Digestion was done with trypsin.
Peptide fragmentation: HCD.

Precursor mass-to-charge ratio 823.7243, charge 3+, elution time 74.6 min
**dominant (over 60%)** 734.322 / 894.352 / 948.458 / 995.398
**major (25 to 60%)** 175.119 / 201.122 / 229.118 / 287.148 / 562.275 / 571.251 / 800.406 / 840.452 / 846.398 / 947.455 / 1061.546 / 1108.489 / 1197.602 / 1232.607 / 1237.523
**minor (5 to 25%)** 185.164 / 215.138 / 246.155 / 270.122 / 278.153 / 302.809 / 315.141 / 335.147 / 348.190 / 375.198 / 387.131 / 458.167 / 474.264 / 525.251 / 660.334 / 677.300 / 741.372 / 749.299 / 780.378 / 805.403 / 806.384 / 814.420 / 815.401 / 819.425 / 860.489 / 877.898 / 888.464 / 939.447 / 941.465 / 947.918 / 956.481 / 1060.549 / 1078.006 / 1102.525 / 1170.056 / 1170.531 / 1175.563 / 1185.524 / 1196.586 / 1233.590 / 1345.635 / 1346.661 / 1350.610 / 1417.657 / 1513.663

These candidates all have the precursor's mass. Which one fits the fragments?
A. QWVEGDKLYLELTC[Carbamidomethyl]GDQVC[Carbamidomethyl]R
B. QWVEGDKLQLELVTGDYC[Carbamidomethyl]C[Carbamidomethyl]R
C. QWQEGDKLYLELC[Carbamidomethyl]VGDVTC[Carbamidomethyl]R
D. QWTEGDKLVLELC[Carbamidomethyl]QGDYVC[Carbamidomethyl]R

Pick A, QWVEGDKLYLELTC[Carbamidomethyl]GDQVC[Carbamidomethyl]R.

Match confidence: firm
Fragment assignments: 175.119: y1; 335.147: y2; 562.275: y4; 677.300: y5; 734.322: y6; 894.352: y7; 995.398: y8; 1108.489: y9; 1237.523: y10; 1350.610: y11; 1513.663: y12; 1078.006: y18(2+); 315.141: b2; 956.481: b8; 939.447: b8-NH3; 1102.525: b9-NH3; 287.148: a2